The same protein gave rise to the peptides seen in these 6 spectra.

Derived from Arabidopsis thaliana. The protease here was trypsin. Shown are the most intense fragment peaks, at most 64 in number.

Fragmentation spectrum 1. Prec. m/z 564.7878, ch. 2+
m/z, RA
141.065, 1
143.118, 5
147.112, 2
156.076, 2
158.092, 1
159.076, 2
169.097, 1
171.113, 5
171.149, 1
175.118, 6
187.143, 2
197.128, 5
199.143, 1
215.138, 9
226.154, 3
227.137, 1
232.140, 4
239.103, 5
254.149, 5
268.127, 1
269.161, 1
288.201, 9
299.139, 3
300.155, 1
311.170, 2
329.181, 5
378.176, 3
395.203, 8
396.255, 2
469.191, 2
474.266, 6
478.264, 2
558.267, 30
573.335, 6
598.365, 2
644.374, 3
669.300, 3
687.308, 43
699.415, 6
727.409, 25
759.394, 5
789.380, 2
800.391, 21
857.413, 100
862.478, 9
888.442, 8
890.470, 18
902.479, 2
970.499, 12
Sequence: GTIGLEYYGR [0.99]
Fragment annotation: 175.12 -> y1 +R; 232.14 -> y2 +G; 395.20 -> y3 +Y; 558.27 -> y4 +Y; 687.31 -> y5 +E; 800.39 -> y6 +L; 857.41 -> y7 +G; 970.50 -> y8 +I; 159.08 -> b2 +GT; 329.18 -> b4 +IG; 158.09 -> y1-NH3; 378.18 -> y3-NH3; 669.30 -> y5-H2O; 141.07 -> b2-H2O; 254.15 -> b3-H2O; 311.17 -> b4-H2O; 143.12 -> internal IG-CO; 171.11 -> internal IG; 187.14 -> internal TI-CO; 197.13 -> internal TI-H2O; 215.14 -> internal TI; 300.16 -> internal GLE

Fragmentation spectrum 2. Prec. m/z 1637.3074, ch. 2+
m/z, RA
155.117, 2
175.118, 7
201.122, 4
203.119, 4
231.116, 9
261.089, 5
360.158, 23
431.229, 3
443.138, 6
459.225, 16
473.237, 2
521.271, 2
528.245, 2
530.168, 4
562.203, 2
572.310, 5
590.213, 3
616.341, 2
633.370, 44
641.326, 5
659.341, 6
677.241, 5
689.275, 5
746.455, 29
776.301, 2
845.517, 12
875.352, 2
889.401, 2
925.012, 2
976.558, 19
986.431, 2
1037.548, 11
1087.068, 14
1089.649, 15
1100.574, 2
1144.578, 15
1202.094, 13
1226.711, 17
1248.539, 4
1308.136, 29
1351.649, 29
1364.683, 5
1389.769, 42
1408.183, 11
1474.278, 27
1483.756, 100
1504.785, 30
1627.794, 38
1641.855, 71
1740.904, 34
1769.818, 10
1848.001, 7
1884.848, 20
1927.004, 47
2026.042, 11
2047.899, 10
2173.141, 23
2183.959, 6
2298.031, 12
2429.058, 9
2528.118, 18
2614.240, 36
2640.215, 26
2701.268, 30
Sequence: VMEVISPDDDFVWVHDYHLMVLPTFLR [0.99]
Fragment annotation: 175.12 -> y1 +R; 633.37 -> y5; 746.46 -> y6 +L; 845.52 -> y7 +V; 976.56 -> y8 +M; 1089.65 -> y9 +L; 1226.71 -> y10 +H; 1389.77 -> y11 +Y; 1504.79 -> y12 +D; 1641.86 -> y13 +H; 1740.90 -> y14 +V; 1927.00 -> y15 +W; 2026.04 -> y16 +V; 2173.14 -> y17 +F; 1087.07 -> y17^2; 1144.58 -> y18^2 +D; 1202.09 -> y19^2 +D; 1308.14 -> y21^2 +PD; 1351.65 -> y22^2 +S; 1408.18 -> y23^2 +I; 231.12 -> b2 +VM; 360.16 -> b3 +E; 459.23 -> b4 +V; 572.31 -> b5 +I; 659.34 -> b6 +S; 986.43 -> b9 +PDD; 1248.54 -> b11 +DF; 1769.82 -> b15; 1884.85 -> b16 +D; 2047.90 -> b17 +Y; 2298.03 -> b19 +HL; 2429.06 -> b20 +M; 2528.12 -> b21 +V; 616.34 -> y5-NH3; 641.33 -> b6-H2O; 203.12 -> a2; 431.23 -> a4; 201.12 -> internal IS; 261.09 -> internal ME; 443.14 -> internal PDDD; 473.24 -> internal MEVI; 689.28 -> internal PDDDFV

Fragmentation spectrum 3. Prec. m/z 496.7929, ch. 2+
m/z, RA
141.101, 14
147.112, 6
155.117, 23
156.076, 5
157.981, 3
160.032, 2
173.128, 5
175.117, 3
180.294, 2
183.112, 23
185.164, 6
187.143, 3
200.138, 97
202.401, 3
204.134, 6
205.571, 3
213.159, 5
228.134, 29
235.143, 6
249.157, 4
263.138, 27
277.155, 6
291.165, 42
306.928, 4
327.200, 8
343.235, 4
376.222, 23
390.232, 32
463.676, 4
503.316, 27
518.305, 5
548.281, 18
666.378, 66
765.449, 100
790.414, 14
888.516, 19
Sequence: NIVYLVSGK [0.99]
Fragment annotation: 147.11 -> y1 +K; 204.13 -> y2 +G; 291.17 -> y3 +S; 390.23 -> y4 +V; 503.32 -> y5 +L; 666.38 -> y6 +Y; 765.45 -> y7 +V; 228.13 -> b2 +NI; 327.20 -> b3 +V; 200.14 -> a2; 185.16 -> internal IV-CO; 213.16 -> internal IV; 235.14 -> internal VY-CO; 249.16 -> internal YL-CO; 263.14 -> internal VY; 277.16 -> internal YL; 376.22 -> internal IVY

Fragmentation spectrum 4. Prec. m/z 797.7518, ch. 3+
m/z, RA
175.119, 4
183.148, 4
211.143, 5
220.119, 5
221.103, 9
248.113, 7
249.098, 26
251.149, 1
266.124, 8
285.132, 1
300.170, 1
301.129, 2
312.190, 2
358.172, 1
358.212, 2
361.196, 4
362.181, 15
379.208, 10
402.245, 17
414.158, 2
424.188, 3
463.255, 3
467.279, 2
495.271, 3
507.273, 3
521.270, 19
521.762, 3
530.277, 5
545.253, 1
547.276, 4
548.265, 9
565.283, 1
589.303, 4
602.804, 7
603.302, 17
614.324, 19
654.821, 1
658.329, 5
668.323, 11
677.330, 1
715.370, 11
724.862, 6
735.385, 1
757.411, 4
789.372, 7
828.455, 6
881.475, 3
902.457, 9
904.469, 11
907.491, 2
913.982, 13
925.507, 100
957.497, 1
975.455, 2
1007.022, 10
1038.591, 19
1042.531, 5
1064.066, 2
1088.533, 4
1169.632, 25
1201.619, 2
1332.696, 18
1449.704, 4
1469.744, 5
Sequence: QHLWPLFHYMLPLTPDLGGR [0.99]
Fragment annotation: 175.12 -> y1 +R; 402.25 -> y4 +LGG; 614.32 -> y6 +PD; 715.37 -> y7 +T; 828.46 -> y8 +L; 925.51 -> y9 +P; 463.26 -> y9^2; 1038.59 -> y10 +L; 1169.63 -> y11 +M; 1332.70 -> y12 +Y; 1469.74 -> y13 +H; 735.39 -> y13^2; 913.98 -> y16^2 +PLF; 1007.02 -> y17^2 +W; 266.12 -> b2 +QH; 379.21 -> b3 +L; 565.28 -> b4 +W; 530.28 -> b8^2; 677.33 -> b10^2 +YM; 907.49 -> y9-H2O; 248.11 -> b2-H2O; 249.10 -> b2-NH3; 361.20 -> b3-H2O; 362.18 -> b3-NH3; 547.28 -> b4-H2O; 548.27 -> b4-NH3; 757.41 -> b6-H2O; 1042.53 -> b8-NH3; 521.27 -> b8-H2O^2; 521.76 -> b8-NH3^2; 602.80 -> b9-H2O^2; 603.30 -> b9-NH3^2; 668.32 -> b10-H2O^2; 1449.70 -> b11-NH3; 724.86 -> b11-H2O^2; 183.15 -> internal PL-CO; 211.14 -> internal PL; 251.15 -> internal HL; 285.13 -> internal FH; 300.17 -> internal LW; 301.13 -> internal HY; 312.19 -> internal PLT; 358.21 -> internal PLF; 495.27 -> internal PLFH; 545.25 -> internal HYML; 658.33 -> internal PLFHY; 789.37 -> internal PLFHYM

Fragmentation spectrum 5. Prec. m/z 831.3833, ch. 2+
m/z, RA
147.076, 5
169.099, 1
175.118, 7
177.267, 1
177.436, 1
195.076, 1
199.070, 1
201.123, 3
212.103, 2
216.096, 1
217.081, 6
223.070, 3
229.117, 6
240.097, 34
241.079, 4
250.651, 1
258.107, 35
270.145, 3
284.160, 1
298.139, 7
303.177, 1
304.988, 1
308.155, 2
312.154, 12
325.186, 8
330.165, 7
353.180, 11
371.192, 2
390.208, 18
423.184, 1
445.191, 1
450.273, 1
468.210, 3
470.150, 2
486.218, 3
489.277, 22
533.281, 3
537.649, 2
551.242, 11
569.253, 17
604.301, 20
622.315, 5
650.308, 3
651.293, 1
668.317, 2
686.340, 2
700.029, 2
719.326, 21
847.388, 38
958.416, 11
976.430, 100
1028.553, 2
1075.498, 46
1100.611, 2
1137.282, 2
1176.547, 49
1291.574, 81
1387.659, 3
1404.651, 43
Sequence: EQIDTVEQDDVSQR [0.99]
Fragment annotation: 175.12 -> y1 +R; 303.18 -> y2 +Q; 390.21 -> y3 +S; 489.28 -> y4 +V; 604.30 -> y5 +D; 719.33 -> y6 +D; 847.39 -> y7 +Q; 976.43 -> y8 +E; 1075.50 -> y9 +V; 1176.55 -> y10 +T; 1291.57 -> y11 +D; 1404.65 -> y12 +I; 258.11 -> b2 +EQ; 371.19 -> b3 +I; 486.22 -> b4 +D; 686.34 -> b6 +TV; 958.42 -> y8-H2O; 240.10 -> b2-H2O; 241.08 -> b2-NH3; 353.18 -> b3-H2O; 468.21 -> b4-H2O; 569.25 -> b5-H2O; 668.32 -> b6-H2O; 199.07 -> internal DT-H2O; 201.12 -> internal TV; 216.10 -> internal SQ; 217.08 -> internal DT; 229.12 -> internal ID; 312.15 -> internal IDT-H2O; 330.17 -> internal IDT; 445.19 -> internal DTVE

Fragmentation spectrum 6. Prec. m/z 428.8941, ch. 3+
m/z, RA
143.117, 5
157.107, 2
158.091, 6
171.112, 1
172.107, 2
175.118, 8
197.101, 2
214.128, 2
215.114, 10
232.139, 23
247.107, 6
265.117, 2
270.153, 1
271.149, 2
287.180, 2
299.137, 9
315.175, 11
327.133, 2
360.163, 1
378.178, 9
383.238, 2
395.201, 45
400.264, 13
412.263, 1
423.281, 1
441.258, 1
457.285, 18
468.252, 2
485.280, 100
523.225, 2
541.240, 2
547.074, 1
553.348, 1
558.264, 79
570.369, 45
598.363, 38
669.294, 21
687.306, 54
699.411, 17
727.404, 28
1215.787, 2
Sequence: RGTIGLEYYGR [0.99]
Fragment annotation: 175.12 -> y1 +R; 232.14 -> y2 +G; 395.20 -> y3 +Y; 558.26 -> y4 +Y; 687.31 -> y5 +E; 214.13 -> b2 +RG; 315.18 -> b3 +T; 158.09 -> b3^2; 485.28 -> b5 +IG; 598.36 -> b6 +L; 727.40 -> b7 +E; 157.11 -> y1-H2O; 215.11 -> y2-NH3; 378.18 -> y3-NH3; 541.24 -> y4-NH3; 669.29 -> y5-H2O; 197.10 -> b2-NH3; 468.25 -> b5-NH3; 287.18 -> a3; 457.29 -> a5; 570.37 -> a6; 699.41 -> a7; 143.12 -> internal IG-CO; 171.11 -> internal IG; 299.14 -> internal YY-CO; 327.13 -> internal YY

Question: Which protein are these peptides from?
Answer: Alpha,alpha-trehalose-phosphate synthase [UDP-forming] 5 (TPS5, O23617).

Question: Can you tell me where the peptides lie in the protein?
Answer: EQIDTVEQDDVSQR (112-125), QHLWPLFHYMLPLTPDLGGR (152-171), VMEVISPDDDFVWVHDYHLMVLPTFLR (191-217), RGTIGLEYYGR (285-295), GTIGLEYYGR (286-295), NIVYLVSGK (629-637).

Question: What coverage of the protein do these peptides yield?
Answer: Coverage by residue: 81 of 862 (9%).